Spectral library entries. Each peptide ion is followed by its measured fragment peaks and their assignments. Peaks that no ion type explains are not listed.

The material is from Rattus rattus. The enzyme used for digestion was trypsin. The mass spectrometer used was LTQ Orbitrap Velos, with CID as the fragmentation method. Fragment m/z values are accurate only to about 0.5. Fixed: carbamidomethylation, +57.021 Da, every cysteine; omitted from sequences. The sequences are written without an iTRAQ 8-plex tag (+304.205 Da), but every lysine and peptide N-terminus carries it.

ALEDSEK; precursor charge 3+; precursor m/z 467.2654
```text
1. mz=290.86 | rel=11 | ann=y2^2
2. mz=334.42 | rel=22 | ann=y3^2
3. mz=367.39 | rel=10 | ann=b4^2
4. mz=376.37 | rel=73 | ann=b1
5. mz=377.31 | rel=11 | ann=b1+i
6. mz=391.86 | rel=23 | ann=y4^2
7. mz=410.89 | rel=68 | ann=b5^2
8. mz=475.47 | rel=19 | ann=b6^2
9. mz=489.35 | rel=100 | ann=b2
10. mz=490.34 | rel=16 | ann=b2+i
11. mz=562.41 | rel=13 | ann=y2-H2O
12. mz=580.36 | rel=64 | ann=y2
13. mz=581.37 | rel=17 | ann=y2+i
14. mz=590.45 | rel=14 | ann=a3
15. mz=618.43 | rel=73 | ann=b3
16. mz=619.43 | rel=14 | ann=b3+i
17. mz=667.41 | rel=15 | ann=y3
18. mz=733.45 | rel=44 | ann=b4
19. mz=734.41 | rel=11 | ann=b4+i
20. mz=802.44 | rel=18 | ann=b5-H2O
21. mz=820.49 | rel=21 | ann=b5
```
Probability: 99%

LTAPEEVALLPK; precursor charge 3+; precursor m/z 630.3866
```text
1. mz=418.37 | rel=4 | ann=b1
2. mz=451.34 | rel=15 | ann=y1
3. mz=452.44 | rel=5 | ann=y1+i
4. mz=501.37 | rel=7 | ann=b2-H2O
5. mz=522.91 | rel=18 | ann=b7^2
6. mz=548.34 | rel=100 | ann=y2
7. mz=549.38 | rel=10 | ann=y2+i
8. mz=558.56 | rel=44 | ann=b8^2
9. mz=671.63 | rel=45 | ann=b10^2
10. mz=1115.73 | rel=4 | ann=b8
```
Probability: 95%

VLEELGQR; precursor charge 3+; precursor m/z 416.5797
```text
1. mz=175.12 | rel=4 | ann=y1
2. mz=237.16 | rel=4 | ann=y4^2
3. mz=303.30 | rel=6 | ann=y2
4. mz=343.23 | rel=2 | ann=y3-NH3
5. mz=360.29 | rel=100 | ann=y3
6. mz=361.30 | rel=3 | ann=y3+i
7. mz=366.34 | rel=5 | ann=y6^2
8. mz=376.39 | rel=6 | ann=a1
9. mz=388.29 | rel=18 | ann=b4^2
10. mz=422.90 | rel=3 | ann=y7^2
11. mz=444.77 | rel=38 | ann=b5^2
12. mz=473.29 | rel=25 | ann=y4
13. mz=517.41 | rel=17 | ann=b2
14. mz=518.43 | rel=2 | ann=b2+i
15. mz=602.34 | rel=13 | ann=y5
16. mz=646.45 | rel=8 | ann=b3
17. mz=731.44 | rel=6 | ann=y6
18. mz=775.56 | rel=33 | ann=b4
19. mz=776.50 | rel=1 | ann=b4+i
```
Probability: 99%

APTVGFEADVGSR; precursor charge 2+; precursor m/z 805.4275
```text
1. mz=319.26 | rel=1 | ann=y3
2. mz=348.35 | rel=5 | ann=a1
3. mz=376.35 | rel=49 | ann=b1
4. mz=377.31 | rel=3 | ann=b1+i
5. mz=418.32 | rel=27 | ann=y4
6. mz=419.34 | rel=4 | ann=y4+i
7. mz=574.38 | rel=2 | ann=b3
8. mz=604.34 | rel=6 | ann=y6
9. mz=673.53 | rel=4 | ann=b4
10. mz=733.38 | rel=3 | ann=y7
11. mz=937.51 | rel=17 | ann=y9
12. mz=938.58 | rel=6 | ann=y9+i
13. mz=1006.62 | rel=5 | ann=b7
14. mz=1036.51 | rel=5 | ann=y10
15. mz=1037.57 | rel=2 | ann=y10+i
16. mz=1137.55 | rel=3 | ann=y11
17. mz=1192.68 | rel=16 | ann=b9
18. mz=1193.68 | rel=9 | ann=b9+i
19. mz=1216.63 | rel=4 | ann=y12-H2O
20. mz=1234.66 | rel=100 | ann=y12
21. mz=1235.63 | rel=52 | ann=y12+i
```
Probability: 99%

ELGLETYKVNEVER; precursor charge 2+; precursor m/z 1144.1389
```text
1. mz=403.34 | rel=15 | ann=y3
2. mz=434.31 | rel=97 | ann=b1
3. mz=547.36 | rel=50 | ann=b2
4. mz=548.43 | rel=13 | ann=b2+i
5. mz=604.38 | rel=68 | ann=b3
6. mz=646.46 | rel=45 | ann=y5
7. mz=647.46 | rel=12 | ann=y5+i
8. mz=689.56 | rel=17 | ann=a4
9. mz=717.55 | rel=37 | ann=b4
10. mz=718.49 | rel=17 | ann=b4+i
11. mz=745.44 | rel=45 | ann=y6
12. mz=746.52 | rel=13 | ann=y6+i
13. mz=846.56 | rel=74 | ann=b5
14. mz=847.66 | rel=20 | ann=b5+i
15. mz=927.76 | rel=23 | ann=y13^2
16. mz=943.11 | rel=15 | ann=b11^2
17. mz=947.62 | rel=13 | ann=b6
18. mz=1092.67 | rel=13 | ann=b7-H2O
19. mz=1110.73 | rel=14 | ann=b7
20. mz=1177.83 | rel=52 | ann=y7
21. mz=1178.72 | rel=20 | ann=y7+i
22. mz=1340.78 | rel=50 | ann=y8
23. mz=1341.78 | rel=37 | ann=y8+i
24. mz=1423.79 | rel=12 | ann=y9-H2O
25. mz=1441.76 | rel=85 | ann=y9
26. mz=1442.80 | rel=73 | ann=y9+i
27. mz=1542.83 | rel=35 | ann=b8
28. mz=1543.98 | rel=22 | ann=b8+i
29. mz=1552.86 | rel=15 | ann=y10-H2O
30. mz=1570.89 | rel=59 | ann=y10
31. mz=1571.83 | rel=52 | ann=y10+i
32. mz=1642.00 | rel=27 | ann=b9
33. mz=1642.86 | rel=25 | ann=b9+i
34. mz=1683.97 | rel=36 | ann=y11
35. mz=1684.97 | rel=29 | ann=y11+i
36. mz=1741.00 | rel=86 | ann=y12
37. mz=1741.96 | rel=100 | ann=y12+i
38. mz=1854.04 | rel=83 | ann=y13
39. mz=1855.00 | rel=77 | ann=y13+i
40. mz=1885.06 | rel=15 | ann=b11
```
Probability: 99%